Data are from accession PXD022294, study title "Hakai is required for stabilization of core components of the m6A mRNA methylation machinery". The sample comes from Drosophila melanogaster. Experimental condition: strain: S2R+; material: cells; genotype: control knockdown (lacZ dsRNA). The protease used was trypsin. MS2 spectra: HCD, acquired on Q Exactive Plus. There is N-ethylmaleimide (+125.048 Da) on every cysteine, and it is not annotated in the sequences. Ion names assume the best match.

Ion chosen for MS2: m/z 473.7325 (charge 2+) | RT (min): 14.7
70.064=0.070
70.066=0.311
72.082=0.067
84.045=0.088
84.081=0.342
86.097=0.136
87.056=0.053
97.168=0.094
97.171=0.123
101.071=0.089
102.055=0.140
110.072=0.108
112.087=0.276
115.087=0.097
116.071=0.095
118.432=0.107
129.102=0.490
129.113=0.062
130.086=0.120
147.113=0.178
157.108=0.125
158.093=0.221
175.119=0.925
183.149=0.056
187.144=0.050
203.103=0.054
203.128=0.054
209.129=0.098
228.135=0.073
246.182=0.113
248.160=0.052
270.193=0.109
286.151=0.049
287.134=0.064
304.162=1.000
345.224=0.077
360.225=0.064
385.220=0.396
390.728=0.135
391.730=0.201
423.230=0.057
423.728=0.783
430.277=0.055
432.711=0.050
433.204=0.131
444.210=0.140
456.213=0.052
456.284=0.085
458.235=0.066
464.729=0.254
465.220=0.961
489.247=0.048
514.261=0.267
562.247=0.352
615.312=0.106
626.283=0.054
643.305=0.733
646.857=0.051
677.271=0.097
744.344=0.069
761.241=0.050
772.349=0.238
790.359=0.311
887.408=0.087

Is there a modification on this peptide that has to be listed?
The answer is no.

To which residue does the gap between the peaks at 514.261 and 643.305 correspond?
gap=129.044; residue=glutamate (E); residue mass=129.043

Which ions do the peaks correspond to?
* 84.045 = imm. E-H2O
* 86.097 = imm. L/I
* 102.055 = imm. E
* 112.087 = imm. R-NH3
* 129.113 = a1
* 157.108 = y1-H2O
* 158.093 = y1-NH3
* 175.119 = y1
* 270.193 = b2
* 286.151 = y2-H2O
* 287.134 = y2-NH3
* 304.162 = y2
* 385.220 = b3
* 433.204 = y3
* 464.729 = prec-H2O^2
* 465.220 = prec-NH3^2
* 514.261 = b4
* 562.247 = y4
* 615.312 = a5
* 626.283 = b5-NH3
* 643.305 = b5
* 677.271 = y5
* 772.349 = b6
* 790.359 = y6

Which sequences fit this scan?
RIDEEER
Assignment confidence: 99%

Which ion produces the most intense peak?
The peak at m/z 304.162 is the ion y2, which here means the last 2 residues (ER), charge 1+.

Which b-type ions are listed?
b2, b3, b4, b5 and b6.

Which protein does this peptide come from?
Ctr9, isoform A (Ctr9, Q7K0X3), residues 833 to 839.

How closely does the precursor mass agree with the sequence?
By calculation the m/z is 473.7331, which means an error of -1.2 ppm.